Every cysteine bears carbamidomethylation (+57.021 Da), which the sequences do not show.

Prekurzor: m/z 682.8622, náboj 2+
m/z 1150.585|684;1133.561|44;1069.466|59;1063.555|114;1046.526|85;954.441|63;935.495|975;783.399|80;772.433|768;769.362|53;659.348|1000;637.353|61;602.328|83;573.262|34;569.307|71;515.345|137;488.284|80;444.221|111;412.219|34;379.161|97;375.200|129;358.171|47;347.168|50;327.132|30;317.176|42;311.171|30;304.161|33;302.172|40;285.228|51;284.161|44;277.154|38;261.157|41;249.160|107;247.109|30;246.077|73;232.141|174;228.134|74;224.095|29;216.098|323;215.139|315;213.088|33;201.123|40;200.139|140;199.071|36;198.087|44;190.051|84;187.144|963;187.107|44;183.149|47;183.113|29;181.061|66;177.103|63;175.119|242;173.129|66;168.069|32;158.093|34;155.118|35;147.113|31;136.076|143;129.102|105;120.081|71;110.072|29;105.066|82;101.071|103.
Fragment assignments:
- 175.119: y1 +R
- 304.161: y2 +E
- 375.200: y3 +A
- 488.284: y4 +I
- 602.328: y5 +N
- 659.348: y6 +G
- 772.433: y7 +L
- 935.495: y8 +Y
- 1063.555: y9 +Q
- 1150.585: y10 +S
- 215.139: b2 +TL
- 302.172: b3 +S
- 158.093: y1-NH3
- 358.171: y3-NH3
- 1046.526: y9-NH3
- 1133.561: y10-NH3
- 284.161: b3-H2O
- 412.219: b4-H2O
- 187.144: a2
- 173.129: internal LS-CO
- 183.113: internal LS-H2O
- 198.087: internal SQ-H2O
- 200.139: internal NI-CO
- 201.123: internal LS
- 216.098: internal SQ
- 228.134: internal NI
- 249.160: internal YL-CO
- 277.154: internal YL
- 379.161: internal SQY
- 101.071: Imm-Q
- 136.076: Imm-Y
Likeliest peptide: TLSQYLGNIAER
P(correct): 0.99
Other possibilities: none found
Modified residues: none; Cleavages seen: 10 of 11; Protein's organism: Mus musculus; Observed mass: 1363.710 Da; Residues whose order the peaks leave open: T1-L2

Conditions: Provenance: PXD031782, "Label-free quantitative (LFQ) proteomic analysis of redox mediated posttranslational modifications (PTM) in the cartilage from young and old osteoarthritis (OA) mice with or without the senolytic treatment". The material is from Mus musculus. Sample conditions: strain: C57BL/6; material: knee joint cartilage; health: osteoarthritis (anterior cruciate ligament transection). The peptides come from proteins digested with trypsin. Measured on Q Exactive HF.